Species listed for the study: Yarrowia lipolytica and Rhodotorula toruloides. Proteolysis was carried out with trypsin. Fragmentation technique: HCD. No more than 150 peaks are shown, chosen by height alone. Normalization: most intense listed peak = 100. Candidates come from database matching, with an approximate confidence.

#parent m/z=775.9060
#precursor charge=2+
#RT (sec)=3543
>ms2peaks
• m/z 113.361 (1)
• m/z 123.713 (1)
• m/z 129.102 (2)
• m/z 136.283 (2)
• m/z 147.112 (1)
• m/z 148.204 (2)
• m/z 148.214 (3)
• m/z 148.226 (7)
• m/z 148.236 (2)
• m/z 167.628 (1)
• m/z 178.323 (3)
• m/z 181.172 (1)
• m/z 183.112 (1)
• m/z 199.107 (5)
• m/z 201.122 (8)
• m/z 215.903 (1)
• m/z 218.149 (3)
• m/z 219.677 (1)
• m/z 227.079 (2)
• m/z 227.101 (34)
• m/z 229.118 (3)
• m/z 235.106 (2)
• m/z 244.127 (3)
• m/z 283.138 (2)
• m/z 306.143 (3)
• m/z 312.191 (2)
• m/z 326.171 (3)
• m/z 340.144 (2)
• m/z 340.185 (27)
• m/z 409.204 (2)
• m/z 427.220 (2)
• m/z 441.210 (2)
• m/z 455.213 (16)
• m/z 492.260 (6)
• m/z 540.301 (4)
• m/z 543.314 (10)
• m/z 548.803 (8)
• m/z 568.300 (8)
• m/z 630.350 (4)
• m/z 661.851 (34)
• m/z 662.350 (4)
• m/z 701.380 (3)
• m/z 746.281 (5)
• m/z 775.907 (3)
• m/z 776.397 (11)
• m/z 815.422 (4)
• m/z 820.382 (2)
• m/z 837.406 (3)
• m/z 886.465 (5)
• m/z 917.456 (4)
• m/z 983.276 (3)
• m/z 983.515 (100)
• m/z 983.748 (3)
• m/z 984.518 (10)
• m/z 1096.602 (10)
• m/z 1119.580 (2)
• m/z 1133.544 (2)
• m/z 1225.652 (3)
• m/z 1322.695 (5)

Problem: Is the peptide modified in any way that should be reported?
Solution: Nope.

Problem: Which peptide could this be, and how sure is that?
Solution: DLPELPANASPEVAK [99%]

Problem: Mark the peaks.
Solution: 129.102 -> y1-H2O+, 147.112 -> y1+, 199.107 -> PE-CO internal, 201.122 -> a2+, 218.149 -> y2+, 227.101 -> PE internal, 229.118 -> b2+, 283.138 -> PAN internal, 326.171 -> b3+, 340.185 -> LPE internal, 427.220 -> a4+, 441.210 -> PANAS internal, 455.213 -> b4+, 492.260 -> y10++, 540.301 -> a5+, 543.314 -> y5+, 548.803 -> y11++, 568.300 -> b5+, 630.350 -> y6+, 661.851 -> y13++, 662.350 -> y13++ iso1, 701.380 -> y7+, 775.907 -> p++, 815.422 -> y8+, 886.465 -> y9+, 983.515 -> y10+, 984.518 -> y10+ iso1, 1096.602 -> y11+, 1225.652 -> y12+, 1322.695 -> y13+

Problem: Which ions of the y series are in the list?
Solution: y1, y2, y5, y6, y7, y8, y9, y10, y11, y12 and y13.

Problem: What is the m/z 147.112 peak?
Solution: The signal at m/z 147.112 corresponds to y1+, namely the last residue (K), charge 1+.

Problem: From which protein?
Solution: Cell wall surface anchor family protein (FGENESH: predicted gene_12.136, A0A0K3CNQ7, Rhodotorula toruloides), residues 1264 to 1278.